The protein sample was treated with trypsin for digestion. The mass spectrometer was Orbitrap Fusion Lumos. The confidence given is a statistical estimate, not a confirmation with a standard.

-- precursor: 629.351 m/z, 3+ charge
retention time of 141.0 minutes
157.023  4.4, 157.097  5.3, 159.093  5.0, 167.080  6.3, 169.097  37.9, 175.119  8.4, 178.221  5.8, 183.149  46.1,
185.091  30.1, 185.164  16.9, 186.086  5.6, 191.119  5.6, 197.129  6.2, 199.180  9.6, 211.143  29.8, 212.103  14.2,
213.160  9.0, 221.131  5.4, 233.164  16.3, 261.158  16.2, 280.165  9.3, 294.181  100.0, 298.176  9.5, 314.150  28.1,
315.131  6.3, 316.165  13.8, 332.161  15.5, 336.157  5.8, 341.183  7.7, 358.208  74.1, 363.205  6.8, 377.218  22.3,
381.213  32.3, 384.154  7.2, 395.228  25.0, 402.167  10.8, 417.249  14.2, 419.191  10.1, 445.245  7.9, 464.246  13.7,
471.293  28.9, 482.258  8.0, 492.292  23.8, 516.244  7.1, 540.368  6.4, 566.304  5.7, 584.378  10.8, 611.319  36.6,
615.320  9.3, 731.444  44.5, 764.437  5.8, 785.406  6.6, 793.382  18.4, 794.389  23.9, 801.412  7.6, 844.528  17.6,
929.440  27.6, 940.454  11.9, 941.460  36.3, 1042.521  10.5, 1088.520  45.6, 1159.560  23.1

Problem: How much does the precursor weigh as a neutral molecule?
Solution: Applying (m/z − 1.00728) × 3 yields 1885.031 Da.

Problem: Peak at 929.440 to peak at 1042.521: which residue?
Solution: Gap of 113.081 observed, consistent with residue mass 113.084 for leucine or isoleucine (L/I).

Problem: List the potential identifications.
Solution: LVEC[+57.0215]IGQELIFLLPNK
Assignment confidence: very high

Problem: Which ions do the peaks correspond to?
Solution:
- 358.208: y3+
- 731.444: y6+
- 471.293: y4+
- 929.440: b8+
- 844.528: y7+
- 185.164: a2+
- 261.158: y2+
- 584.378: y5+
- 1042.521: b9+
- 615.320: b5+
- 213.160: b2+
- 341.183: y3-NH3+
- 315.131: GQE internal

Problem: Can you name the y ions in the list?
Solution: y2, y3, y4, y5, y6 and y7.

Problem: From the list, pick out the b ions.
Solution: b2, b5, b8 and b9.

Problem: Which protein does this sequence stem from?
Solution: Retinal-specific phospholipid-transporting ATPase ABCA4 (ABCA4, P78363), residues 1221 to 1236.

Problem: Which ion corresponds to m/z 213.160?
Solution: The peak at m/z 213.160 is assigned to b2+, which represents the first 2 residues (LV), charge 1+.